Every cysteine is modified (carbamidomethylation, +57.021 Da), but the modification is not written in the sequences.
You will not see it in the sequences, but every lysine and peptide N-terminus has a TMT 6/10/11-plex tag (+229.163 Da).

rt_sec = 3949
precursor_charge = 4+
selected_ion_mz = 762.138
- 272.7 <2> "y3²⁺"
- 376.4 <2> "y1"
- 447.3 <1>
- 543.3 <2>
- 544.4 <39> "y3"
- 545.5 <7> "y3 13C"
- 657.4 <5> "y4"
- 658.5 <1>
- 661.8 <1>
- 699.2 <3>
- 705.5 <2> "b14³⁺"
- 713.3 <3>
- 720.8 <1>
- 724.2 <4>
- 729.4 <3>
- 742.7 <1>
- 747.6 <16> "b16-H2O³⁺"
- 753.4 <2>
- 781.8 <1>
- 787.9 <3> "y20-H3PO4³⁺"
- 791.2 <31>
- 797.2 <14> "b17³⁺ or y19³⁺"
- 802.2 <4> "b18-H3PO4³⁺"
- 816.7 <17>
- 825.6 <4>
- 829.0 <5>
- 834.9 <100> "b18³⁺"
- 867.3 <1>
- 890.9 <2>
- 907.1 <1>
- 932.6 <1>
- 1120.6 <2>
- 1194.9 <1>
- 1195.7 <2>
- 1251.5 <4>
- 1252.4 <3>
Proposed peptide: KADS[Phospho]EEERDDVSTLGSMLPAK
Match confidence: 0.55
Also possible: KADSEEERDDVS[Phospho]TLGSMLPAK - 0.25; KADSEEERDDVST[Phospho]LGSMLPAK - 0.15
Protein: Polyhomeotic-like protein 1 (PHC1, P78364) | Location: 642-662 | Taxon: Homo sapiens

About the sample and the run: The sample was prepared from Homo sapiens. The sample: strain: HEK293T; material: cells; extract: phosphopeptide enrichment (Fe-NTA); fraction: 6. Digestion: trypsin. Acquisition: CID on Orbitrap Fusion Lumos. Fragments were measured at unit resolution, so match them within 0.5 m/z.